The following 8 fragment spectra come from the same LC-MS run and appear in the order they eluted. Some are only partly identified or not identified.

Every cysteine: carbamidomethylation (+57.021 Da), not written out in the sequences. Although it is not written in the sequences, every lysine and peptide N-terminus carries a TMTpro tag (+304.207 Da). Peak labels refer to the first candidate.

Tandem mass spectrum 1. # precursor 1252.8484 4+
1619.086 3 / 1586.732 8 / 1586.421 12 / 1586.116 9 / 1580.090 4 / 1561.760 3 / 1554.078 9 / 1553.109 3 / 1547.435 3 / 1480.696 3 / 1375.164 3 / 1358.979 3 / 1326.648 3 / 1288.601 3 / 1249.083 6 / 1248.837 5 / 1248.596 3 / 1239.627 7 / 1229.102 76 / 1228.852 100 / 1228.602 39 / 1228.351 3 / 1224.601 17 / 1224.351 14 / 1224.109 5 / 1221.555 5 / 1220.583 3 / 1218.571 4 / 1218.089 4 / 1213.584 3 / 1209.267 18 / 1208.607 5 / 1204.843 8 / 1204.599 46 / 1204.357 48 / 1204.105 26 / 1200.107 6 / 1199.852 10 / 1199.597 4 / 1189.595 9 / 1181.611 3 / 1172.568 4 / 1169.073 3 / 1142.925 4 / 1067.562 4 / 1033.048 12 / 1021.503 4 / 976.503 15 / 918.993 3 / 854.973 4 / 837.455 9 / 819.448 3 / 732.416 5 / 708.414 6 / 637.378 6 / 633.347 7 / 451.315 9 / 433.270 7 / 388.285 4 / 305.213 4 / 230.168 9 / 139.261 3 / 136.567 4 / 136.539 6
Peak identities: 976.503 -> b12(2+), 1033.048 -> b13(2+), 1189.595 -> y9-H3PO4, 837.455 -> y5, 451.315 -> y1, 433.270 -> b1, 633.347 -> b3, 637.378 -> y3, 1249.083 -> parent-NH3(4+) 13C2, 708.414 -> y4, 1248.837 -> parent-NH3(4+) 13C, 732.416 -> b4, 305.213 -> intact tag, 1021.503 -> y7-H3PO4, 1228.351 -> parent-H3PO4(4+), 1181.611 -> b16(2+), 819.448 -> y5-H2O, 918.993 -> b11(2+), 1248.596 -> parent-NH3(4+)
Best candidate: QAEVANQETKEDLPAENGETKTEES[+79.9663]PAS[+79.9663]DEAGEK
Certainty: favoured, 75%
Other possibilities: QAEVANQETKEDLPAENGETKT[+79.9663]EESPAS[+79.9663]DEAGEK, outside chance, 5%; QAEVANQETKEDLPAENGET[+79.9663]KTEESPAS[+79.9663]DEAGEK, outside chance, 5%; something else, outside chance, 15%
These differ only in where the modification sits.

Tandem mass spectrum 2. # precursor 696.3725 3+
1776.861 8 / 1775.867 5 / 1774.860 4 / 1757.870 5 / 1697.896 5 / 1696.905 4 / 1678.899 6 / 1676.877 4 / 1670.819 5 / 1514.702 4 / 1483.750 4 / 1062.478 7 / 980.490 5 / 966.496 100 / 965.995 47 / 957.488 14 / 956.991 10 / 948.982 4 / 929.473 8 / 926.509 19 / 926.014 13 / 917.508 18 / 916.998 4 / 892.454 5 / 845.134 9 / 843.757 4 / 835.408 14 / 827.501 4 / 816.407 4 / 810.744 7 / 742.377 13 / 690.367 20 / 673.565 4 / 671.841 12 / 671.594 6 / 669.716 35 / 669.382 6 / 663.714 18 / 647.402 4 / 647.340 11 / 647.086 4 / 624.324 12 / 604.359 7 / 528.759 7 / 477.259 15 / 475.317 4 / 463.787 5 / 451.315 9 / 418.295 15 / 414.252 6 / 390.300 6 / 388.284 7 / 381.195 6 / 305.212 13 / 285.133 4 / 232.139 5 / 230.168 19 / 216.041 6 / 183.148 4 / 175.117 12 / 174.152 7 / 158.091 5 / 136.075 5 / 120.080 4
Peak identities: 690.367 -> parent-H2O(3+), 663.714 -> parent-H3PO4(3+), 418.295 -> b1, 835.408 -> y12(2+), 957.488 -> b12(2+) 13C, 305.212 -> intact tag, 742.377 -> y10(2+), 175.117 -> y1, 956.991 -> b12(2+), 604.359 -> b3, 1062.478 -> b7, 414.252 -> y4(2+), 390.300 -> a1, 216.041 -> Y(ph) immonium, 136.075 -> Y immonium, 463.787 -> y5(2+), 232.139 -> y2, 158.091 -> y1-NH3, 475.317 -> b2, 647.402 -> y3-NH3, 827.501 -> y4, 1483.750 -> y10
Best candidate: IGEGTY[+79.9663]GVVYKGR
Certainty: probable, 95%
Other possibilities: none close

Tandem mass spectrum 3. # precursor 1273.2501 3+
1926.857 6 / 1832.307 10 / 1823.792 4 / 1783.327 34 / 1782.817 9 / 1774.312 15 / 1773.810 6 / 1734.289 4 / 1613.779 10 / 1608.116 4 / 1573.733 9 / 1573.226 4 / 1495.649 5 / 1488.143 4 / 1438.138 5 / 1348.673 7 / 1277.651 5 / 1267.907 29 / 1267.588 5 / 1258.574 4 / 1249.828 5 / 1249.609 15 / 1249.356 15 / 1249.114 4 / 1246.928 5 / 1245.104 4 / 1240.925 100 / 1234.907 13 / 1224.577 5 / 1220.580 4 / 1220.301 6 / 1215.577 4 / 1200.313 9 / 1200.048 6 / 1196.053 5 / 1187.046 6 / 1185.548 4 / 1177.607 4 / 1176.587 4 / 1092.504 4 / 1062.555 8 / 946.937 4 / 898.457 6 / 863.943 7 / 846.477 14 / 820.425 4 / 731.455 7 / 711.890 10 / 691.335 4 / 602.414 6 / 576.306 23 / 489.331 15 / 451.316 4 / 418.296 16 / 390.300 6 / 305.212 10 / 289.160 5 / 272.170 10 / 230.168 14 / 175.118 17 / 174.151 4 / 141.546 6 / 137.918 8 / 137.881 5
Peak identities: 576.306 -> y5, 175.118 -> y1, 418.296 -> b1, 489.331 -> b2, 846.477 -> b5, 711.890 -> y10(2+), 305.212 -> intact tag, 1062.555 -> b7, 731.455 -> b4, 1348.673 -> b10, 602.414 -> b3, 390.300 -> a1, 1267.588 -> parent-NH3(3+), 1277.651 -> b9, 946.937 -> y14(2+), 691.335 -> y6, 1092.504 -> y17-H3PO4(2+), 1176.587 -> b8
Best candidate: LALEDSENTASTNCDSS[+79.9663]SEGLEKDTATQR
Certainty: outside chance, 35%
Other possibilities: LALEDSENTASTNCDS[+79.9663]SSEGLEKDTATQR, outside chance, 30%; LALEDSENTASTNCDSSS[+79.9663]EGLEKDTATQR, outside chance, 30%
These differ only in where the modification sits.

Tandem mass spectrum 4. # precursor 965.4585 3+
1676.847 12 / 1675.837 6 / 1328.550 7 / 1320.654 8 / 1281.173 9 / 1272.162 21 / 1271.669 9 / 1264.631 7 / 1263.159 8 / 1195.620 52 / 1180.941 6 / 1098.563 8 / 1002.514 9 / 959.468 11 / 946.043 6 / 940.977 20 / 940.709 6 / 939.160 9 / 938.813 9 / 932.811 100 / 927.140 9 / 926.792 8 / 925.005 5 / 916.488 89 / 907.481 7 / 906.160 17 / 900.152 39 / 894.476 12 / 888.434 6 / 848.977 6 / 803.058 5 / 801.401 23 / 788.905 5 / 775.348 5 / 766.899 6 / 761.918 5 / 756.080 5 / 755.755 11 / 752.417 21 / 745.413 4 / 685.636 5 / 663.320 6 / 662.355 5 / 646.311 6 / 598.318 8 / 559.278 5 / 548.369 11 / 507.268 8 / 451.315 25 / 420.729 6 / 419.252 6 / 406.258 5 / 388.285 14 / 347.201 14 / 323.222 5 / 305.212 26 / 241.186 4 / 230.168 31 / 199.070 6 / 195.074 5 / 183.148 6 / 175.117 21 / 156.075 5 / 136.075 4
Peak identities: 932.811 -> parent-H3PO4(3+), 1195.620 -> y11, 305.212 -> intact tag, 801.401 -> b9-H3PO4(2+), 175.117 -> y1, 347.201 -> y3, 959.468 -> parent-H2O(3+), 1002.514 -> b7-H3PO4, 507.268 -> b2, 598.318 -> y11(2+), 1098.563 -> y10, 1264.631 -> y12-H3PO4, 766.899 -> b8(2+), 888.434 -> y8, 848.977 -> y13-H3PO4(2+), 646.311 -> y6, 775.348 -> y7, 559.278 -> y5
Best candidate: SDS[+79.9663]QQAVKS[+79.9663]PPLLESPDATR
Certainty: favoured, 80%
Other possibilities: S[+79.9663]DSQQAVKS[+79.9663]PPLLESPDATR, outside chance, 5%
These differ only in where the modification sits.

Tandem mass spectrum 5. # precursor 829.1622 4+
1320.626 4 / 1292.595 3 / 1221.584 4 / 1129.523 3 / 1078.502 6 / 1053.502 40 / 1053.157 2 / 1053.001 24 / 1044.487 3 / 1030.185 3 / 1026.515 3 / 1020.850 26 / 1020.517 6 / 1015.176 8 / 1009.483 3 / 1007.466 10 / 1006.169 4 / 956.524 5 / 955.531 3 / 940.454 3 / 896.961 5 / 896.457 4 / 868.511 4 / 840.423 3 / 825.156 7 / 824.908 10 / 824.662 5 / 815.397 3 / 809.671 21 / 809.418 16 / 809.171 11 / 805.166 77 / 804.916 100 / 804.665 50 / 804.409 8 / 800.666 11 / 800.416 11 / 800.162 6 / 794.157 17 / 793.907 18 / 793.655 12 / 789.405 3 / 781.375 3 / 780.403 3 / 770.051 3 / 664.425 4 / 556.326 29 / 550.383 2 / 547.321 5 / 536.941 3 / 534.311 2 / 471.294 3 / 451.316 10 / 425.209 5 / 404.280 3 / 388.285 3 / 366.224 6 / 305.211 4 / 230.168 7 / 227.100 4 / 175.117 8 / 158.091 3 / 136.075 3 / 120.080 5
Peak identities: 804.916 -> parent-H3PO4(4+) 13C, 805.166 -> parent-H3PO4(4+) 13C2, 804.665 -> parent-H3PO4(4+), 1053.502 -> y18(2+) 13C, 556.326 -> b9-H3PO4(2+), 1053.001 -> y18(2+), 809.418 -> b13-H2O(2+), 1007.466 -> y8, 824.908 -> parent-NH3(4+), 175.117 -> y1, 825.156 -> parent-NH3(4+) 13C, 366.224 -> b5(2+), 1078.502 -> y9, 425.209 -> y3, 824.662 -> parent-H2O(4+), 305.211 -> intact tag, 1320.626 -> y11, 471.294 -> b7(2+), 781.375 -> y6, 136.075 -> Y immonium, 158.091 -> y1-NH3, 1044.487 -> y18-NH3(2+)
Best candidate: AAGARPLTS[+79.9663]PESLSRDLEAPEVQESYR
Certainty: favoured, 80%
Other possibilities: AAGARPLT[+79.9663]SPESLSRDLEAPEVQESYR, outside chance, 5%
These differ only in where the modification sits.

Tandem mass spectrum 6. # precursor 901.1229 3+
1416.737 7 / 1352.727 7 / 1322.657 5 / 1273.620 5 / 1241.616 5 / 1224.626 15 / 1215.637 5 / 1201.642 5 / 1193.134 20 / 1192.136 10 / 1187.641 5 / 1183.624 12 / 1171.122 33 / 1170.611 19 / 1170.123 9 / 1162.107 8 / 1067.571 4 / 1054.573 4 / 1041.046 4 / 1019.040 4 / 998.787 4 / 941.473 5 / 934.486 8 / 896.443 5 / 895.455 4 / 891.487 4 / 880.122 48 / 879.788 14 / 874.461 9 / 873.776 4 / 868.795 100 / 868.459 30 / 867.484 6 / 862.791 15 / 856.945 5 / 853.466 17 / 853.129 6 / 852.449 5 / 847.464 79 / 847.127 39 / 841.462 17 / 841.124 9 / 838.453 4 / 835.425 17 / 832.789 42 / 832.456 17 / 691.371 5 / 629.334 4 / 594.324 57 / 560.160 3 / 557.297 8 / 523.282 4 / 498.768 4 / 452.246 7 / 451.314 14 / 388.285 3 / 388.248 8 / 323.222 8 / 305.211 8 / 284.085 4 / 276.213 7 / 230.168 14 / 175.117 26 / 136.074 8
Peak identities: 594.324 -> y10(2+), 868.459 -> parent-H3PO4(3+), 175.117 -> y1, 1170.611 -> y10-NH3, 835.425 -> y7, 879.788 -> parent-CH4SO(3+), 934.486 -> y8, 136.074 -> Y immonium, 305.211 -> intact tag, 452.246 -> b1, 1416.737 -> b12-H3PO4, 856.945 -> y16-H3PO4(2+), 1187.641 -> y10, 691.371 -> b4, 891.487 -> b6, 1041.046 -> y20-H3PO4(2+), 523.282 -> b2
Best candidate: M[+15.9949]APALSGANLTS[+79.9663]PRVPLSAYER
Certainty: probable, 90%
Other possibilities: none close

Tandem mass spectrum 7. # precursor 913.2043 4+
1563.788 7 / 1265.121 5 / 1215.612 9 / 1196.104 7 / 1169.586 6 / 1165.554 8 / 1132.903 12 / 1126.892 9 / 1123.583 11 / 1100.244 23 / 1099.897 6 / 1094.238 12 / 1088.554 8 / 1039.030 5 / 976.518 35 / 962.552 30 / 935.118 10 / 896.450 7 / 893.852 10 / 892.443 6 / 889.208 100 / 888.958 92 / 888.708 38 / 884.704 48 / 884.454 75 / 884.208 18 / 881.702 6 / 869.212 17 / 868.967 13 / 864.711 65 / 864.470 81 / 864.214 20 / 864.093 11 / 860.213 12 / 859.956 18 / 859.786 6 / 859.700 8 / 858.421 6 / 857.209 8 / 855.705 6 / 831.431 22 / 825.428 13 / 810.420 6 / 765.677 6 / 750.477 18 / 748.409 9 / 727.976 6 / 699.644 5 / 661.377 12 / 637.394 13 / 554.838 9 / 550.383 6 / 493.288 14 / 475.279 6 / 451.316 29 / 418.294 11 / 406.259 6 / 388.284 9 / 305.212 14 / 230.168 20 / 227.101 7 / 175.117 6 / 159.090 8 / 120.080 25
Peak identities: 889.208 -> parent-H3PO4(4+) 13C2, 888.958 -> parent-H3PO4(4+) 13C, 888.708 -> parent-H3PO4(4+), 976.518 -> b7, 962.552 -> y5, 451.316 -> y1, 120.080 -> F immonium, 750.477 -> y3, 305.212 -> intact tag, 493.288 -> b2, 637.394 -> y2, 661.377 -> b4, 1123.583 -> b8, 748.409 -> b5, 159.090 -> W immonium, 406.259 -> b1, 475.279 -> b2-H2O, 1039.030 -> b13(2+)
Best candidate: TSPASLDFPES[+79.9663]QKSSRGGS[+79.9663]PDLWK
Certainty: outside chance, 35%
Other possibilities: TSPASLDFPESQKS[+79.9663]SRGGS[+79.9663]PDLWK, outside chance, 20%; TSPASLDFPESQKSS[+79.9663]RGGS[+79.9663]PDLWK, outside chance, 20%; TSPASLDFPES[+79.9663]QKS[+79.9663]SRGGSPDLWK, outside chance, 10%; something else, outside chance, 15%
These differ only in where the modification sits.

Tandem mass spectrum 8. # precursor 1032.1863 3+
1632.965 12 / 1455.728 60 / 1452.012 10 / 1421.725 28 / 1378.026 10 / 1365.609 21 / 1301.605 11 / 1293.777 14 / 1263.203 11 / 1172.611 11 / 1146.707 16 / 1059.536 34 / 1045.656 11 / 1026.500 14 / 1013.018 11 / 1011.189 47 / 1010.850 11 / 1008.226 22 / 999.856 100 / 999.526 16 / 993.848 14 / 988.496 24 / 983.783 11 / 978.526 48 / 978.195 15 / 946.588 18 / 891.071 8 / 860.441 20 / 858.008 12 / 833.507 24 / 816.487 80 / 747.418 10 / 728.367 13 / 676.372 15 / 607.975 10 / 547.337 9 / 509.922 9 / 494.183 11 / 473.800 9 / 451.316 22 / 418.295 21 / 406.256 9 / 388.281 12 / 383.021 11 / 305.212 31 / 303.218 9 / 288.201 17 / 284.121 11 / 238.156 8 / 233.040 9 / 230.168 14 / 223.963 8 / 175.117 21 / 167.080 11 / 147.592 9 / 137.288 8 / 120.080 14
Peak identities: 816.487 -> y11(2+), 305.212 -> intact tag, 833.507 -> y4, 175.117 -> y1, 418.295 -> b1, 1365.609 -> b10-H3PO4, 946.588 -> y5, 999.526 -> parent-H3PO4(3+), 1146.707 -> y7, 676.372 -> b3, 1293.777 -> y8, 1026.500 -> parent-NH3(3+), 120.080 -> F immonium, 858.008 -> y12-H3PO4(2+), 1010.850 -> parent-CH4SO(3+), 1045.656 -> y6, 747.418 -> b4, 473.800 -> y5(2+), 547.337 -> b2
Best candidate: IEEAM[+15.9949]DGSET[+79.9663]PQLFTVLPEKR
Certainty: probable, 85%
Other possibilities: IEEAM[+15.9949]DGS[+79.9663]ETPQLFTVLPEKR, outside chance, 10%
These differ only in where the modification sits.

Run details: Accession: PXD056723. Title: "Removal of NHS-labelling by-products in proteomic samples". Organisms in this study: Homo sapiens and Bos taurus. Sample conditions: strain: Expi293; material: cell line tryptic peptides; treatment: pooled quench conditions; extract: phosphopeptide enriched (Zr IMAC); pooled channels: Tris, hydroxylamine, methylamine quench. Proteolysis was carried out with trypsin. The spectra come from Orbitrap Ascend, and fragmentation was by HCD.